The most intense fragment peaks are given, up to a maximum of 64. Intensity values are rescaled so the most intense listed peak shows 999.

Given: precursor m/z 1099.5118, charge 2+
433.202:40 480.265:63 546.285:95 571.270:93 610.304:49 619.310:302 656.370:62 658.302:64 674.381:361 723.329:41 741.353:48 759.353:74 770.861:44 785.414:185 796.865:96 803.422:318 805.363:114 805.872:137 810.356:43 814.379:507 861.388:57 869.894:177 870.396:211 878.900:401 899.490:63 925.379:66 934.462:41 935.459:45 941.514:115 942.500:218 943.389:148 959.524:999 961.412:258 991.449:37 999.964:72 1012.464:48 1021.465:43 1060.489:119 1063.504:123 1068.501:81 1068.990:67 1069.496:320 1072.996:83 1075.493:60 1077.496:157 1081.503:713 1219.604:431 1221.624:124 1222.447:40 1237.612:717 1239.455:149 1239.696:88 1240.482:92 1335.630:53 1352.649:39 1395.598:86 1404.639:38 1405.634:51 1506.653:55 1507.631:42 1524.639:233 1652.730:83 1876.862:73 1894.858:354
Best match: AQIEESTSDYDREKLQ(deam)ER
Est. probability: 0.98
Next best: nothing close
Modifications: deamidation on Q16 | Elemental formula: C90H144N26O38 | Calculated monoisotopic mass: 2197.0135 Da | Error: -2.0 ppm | Intensity explained: 69% | Bond coverage: 14 of 17 | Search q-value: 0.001 | Neutral mass: 2197.009 Da | Residues whose order the peaks leave open: A1-Q2, I3-E4, Y10-D11
Marked peaks: 433.20 y3+, 546.29 y4+, 571.27 b5+, 610.30 y9-H2O++, 619.31 y9++, 656.37 y5-H2O+, 658.30 b6+, 674.38 y5+, 759.35 b7+, 770.86 y12++, 785.41 y6-H2O+, 803.42 y6+, 805.87 y13-NH3++, 814.38 y13++, 869.89 y14-H2O++, 870.40 y14-H2O++ M+1, 878.90 y14++, 941.51 y7-H2O+, 942.50 y7-NH3+, 943.39 b9-H2O+, 959.52 y7+, 961.41 b9+, 991.45 y16-NH3++, 999.96 y16++, 1012.46 b17++, 1219.60 y9-H2O+, 1237.61 y9+, 1352.65 y10+, 1395.60 b12+, 1524.64 b13+, 1652.73 b14+, 1876.86 b16-H2O+, 1894.86 b16+

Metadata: For digestion, trypsin was used. MS/MS on LTQ Orbitrap Velos, fragmentation by CID.